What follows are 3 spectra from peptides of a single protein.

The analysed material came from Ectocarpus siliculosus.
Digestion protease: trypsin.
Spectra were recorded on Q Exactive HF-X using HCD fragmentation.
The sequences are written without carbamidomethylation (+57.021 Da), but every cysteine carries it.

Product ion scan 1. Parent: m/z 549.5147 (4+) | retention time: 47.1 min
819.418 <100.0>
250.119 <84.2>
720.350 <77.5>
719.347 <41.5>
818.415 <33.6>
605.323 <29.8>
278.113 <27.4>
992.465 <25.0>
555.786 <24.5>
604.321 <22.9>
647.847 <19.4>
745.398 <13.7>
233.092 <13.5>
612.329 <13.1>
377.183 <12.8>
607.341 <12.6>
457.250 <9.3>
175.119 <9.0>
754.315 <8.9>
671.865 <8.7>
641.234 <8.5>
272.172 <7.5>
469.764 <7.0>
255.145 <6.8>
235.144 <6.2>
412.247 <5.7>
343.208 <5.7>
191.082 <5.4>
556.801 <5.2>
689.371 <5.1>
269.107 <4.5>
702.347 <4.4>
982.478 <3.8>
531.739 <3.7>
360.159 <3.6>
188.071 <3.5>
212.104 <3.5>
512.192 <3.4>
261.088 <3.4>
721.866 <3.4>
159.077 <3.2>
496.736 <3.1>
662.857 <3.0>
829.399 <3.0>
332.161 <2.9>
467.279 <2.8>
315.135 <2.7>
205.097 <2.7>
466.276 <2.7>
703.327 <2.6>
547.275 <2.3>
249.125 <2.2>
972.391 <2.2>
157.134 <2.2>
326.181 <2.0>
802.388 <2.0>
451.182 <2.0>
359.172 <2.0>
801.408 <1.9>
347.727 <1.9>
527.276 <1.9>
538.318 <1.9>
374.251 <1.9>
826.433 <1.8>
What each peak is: y1 at 175.119; y5²⁺ at 347.727; y6²⁺ at 412.247; y7²⁺ at 469.764; y8²⁺ at 527.276; y9²⁺ at 555.786; y10²⁺ at 612.329; y11²⁺ at 647.847; b2 at 269.107; b4 at 512.192; b5 at 641.234; b6 at 754.315; b7²⁺ at 451.182; b8 at 972.391; y9-NH3²⁺ at 547.275
Candidate peptides: {"MHQDELM(ox)ALGDDELIHRR": "99%"}
Likely also present: NYVDFNAPR/2 at m/z 548.27, with y2 at 272.172; b2 at 278.113; y3 at 343.208; b3 at 377.183; y4 at 457.250; y5 at 604.321; y6 at 719.347; y7 at 818.415

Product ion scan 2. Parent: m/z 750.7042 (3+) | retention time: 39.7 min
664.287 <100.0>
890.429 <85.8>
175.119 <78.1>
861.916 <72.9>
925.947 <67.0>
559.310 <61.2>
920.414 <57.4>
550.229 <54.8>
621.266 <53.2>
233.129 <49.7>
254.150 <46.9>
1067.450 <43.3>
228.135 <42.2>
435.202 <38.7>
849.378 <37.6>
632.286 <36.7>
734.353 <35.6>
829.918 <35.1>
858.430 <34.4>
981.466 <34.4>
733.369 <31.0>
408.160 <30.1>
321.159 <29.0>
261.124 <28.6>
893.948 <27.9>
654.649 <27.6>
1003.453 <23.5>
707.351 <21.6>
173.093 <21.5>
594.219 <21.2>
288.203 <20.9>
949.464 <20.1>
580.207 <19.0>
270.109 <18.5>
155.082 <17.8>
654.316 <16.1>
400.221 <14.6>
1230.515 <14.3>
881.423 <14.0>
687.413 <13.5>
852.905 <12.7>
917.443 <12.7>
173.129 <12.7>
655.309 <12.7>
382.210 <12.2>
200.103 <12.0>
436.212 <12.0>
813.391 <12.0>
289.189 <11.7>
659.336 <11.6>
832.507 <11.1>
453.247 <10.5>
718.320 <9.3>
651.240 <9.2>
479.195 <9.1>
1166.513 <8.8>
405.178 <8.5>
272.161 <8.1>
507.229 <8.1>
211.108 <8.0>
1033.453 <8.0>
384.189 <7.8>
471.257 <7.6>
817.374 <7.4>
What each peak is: y5 at 559.310; y12²⁺ at 707.351; y14²⁺ at 813.391; y15²⁺ at 861.916; y16²⁺ at 890.429; y17²⁺ at 925.947; b2 at 173.093; b3 at 272.161; b4 at 400.221; b5 at 471.257; b14²⁺ at 718.320; y15-CH4SO²⁺ at 829.918; y15-H2O²⁺ at 852.905; y16-CH4SO²⁺ at 858.430; y16-H2O²⁺ at 881.423; y17-CH4SO²⁺ at 893.948; y17-NH3²⁺ at 917.443; y18-NH3²⁺ at 981.466; b2-H2O at 155.082; b3-H2O at 254.150; b4-H2O at 382.210; b5-H2O at 453.247; internal-PDG at 270.109
Candidate peptides: {"ATVQAGPPDGHAM(ox)WQKPSLDK": "99%"}

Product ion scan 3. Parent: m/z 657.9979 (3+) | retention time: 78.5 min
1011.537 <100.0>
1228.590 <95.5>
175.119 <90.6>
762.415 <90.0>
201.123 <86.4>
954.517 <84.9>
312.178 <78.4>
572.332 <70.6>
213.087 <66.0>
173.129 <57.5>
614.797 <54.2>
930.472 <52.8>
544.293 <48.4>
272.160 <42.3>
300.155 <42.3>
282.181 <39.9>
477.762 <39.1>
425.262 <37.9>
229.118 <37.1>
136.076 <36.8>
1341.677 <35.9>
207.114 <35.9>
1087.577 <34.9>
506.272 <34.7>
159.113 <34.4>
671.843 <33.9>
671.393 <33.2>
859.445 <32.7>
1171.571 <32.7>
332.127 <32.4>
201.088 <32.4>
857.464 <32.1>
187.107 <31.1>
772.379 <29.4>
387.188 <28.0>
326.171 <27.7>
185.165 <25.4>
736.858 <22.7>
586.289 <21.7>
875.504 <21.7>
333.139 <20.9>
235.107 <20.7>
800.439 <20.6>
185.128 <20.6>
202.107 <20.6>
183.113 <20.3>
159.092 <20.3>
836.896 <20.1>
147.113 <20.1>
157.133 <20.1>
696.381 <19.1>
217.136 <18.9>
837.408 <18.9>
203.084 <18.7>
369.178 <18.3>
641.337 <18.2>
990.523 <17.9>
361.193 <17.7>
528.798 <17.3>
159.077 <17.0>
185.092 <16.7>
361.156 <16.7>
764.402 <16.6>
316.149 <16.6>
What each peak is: y1 at 175.119; y2 at 312.178; y3 at 425.262; y4 at 572.332; y5 at 671.393; y6 at 800.439; y7 at 857.464; y8 at 954.517; y8²⁺ at 477.762; y9 at 1011.537; y9²⁺ at 506.272; y10 at 1171.571; y10²⁺ at 586.289; y11 at 1228.590; y11²⁺ at 614.797; y12 at 1341.677; y13²⁺ at 736.858; y14²⁺ at 772.379; y15²⁺ at 836.896; b2 at 201.123; b2-H2O at 183.113; b3-H2O at 282.181; a2 at 173.129; internal-SV-CO at 159.113; internal-SV at 187.107; internal-EA at 201.088; internal-AM at 203.084; internal-VE at 229.118; internal-VEA at 300.155; internal-SVE at 316.149; internal-EAM at 332.127; internal-SVEA at 387.188
Candidate peptides: {"LSVEAMLGCGPGEVFIHR": "99%"}

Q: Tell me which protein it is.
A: carbonic anhydrase (Esi_0368_0022, D8LLJ1).

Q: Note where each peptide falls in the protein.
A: ATVQAGPPDGHAMWQKPSLDK (160-180), LSVEAMLGCGPGEVFIHR (221-238), MHQDELMALGDDELIHRR (303-320).

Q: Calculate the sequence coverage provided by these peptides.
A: They account for 57 of the protein's 393 residues (15%).